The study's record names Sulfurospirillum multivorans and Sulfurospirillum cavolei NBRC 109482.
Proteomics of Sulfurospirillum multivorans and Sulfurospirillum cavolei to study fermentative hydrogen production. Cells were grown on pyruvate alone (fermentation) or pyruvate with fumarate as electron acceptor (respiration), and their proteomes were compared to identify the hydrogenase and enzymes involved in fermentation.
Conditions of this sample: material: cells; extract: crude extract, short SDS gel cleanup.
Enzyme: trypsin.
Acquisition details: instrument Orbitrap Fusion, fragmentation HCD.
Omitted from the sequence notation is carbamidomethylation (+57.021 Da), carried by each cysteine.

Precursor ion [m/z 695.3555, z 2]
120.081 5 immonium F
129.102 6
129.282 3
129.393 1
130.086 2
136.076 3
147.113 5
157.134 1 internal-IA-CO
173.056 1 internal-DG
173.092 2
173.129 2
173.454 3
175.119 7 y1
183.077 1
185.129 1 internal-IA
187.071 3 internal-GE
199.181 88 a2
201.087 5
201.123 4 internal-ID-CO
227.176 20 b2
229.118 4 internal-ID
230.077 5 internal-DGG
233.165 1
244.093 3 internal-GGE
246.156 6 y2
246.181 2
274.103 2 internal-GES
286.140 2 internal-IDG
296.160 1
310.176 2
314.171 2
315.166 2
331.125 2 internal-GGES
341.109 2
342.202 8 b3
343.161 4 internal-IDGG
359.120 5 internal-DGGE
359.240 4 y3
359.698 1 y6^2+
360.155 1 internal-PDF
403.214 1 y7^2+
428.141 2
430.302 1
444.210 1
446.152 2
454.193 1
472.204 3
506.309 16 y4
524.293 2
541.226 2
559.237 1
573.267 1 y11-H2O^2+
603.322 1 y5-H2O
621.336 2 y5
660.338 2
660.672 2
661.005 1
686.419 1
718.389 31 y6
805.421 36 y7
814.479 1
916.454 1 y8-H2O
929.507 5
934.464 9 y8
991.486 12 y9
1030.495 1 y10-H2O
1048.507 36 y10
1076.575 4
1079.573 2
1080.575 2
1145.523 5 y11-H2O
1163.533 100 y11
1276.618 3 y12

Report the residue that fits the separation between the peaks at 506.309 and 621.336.
Spacing 115.027 -> aspartate (D), residue mass 115.027.

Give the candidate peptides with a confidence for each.
1) LIDGGESPDFIAR [0.99]
Apparently also in the isolation window: EALFDQQQALVK, 2+, precursor 695.37. Ions: y1 147.11, b2 201.09, y2 246.18, b3 314.17, y4 430.30, y6 686.42, y7 814.48, y8 929.51, y9 1076.58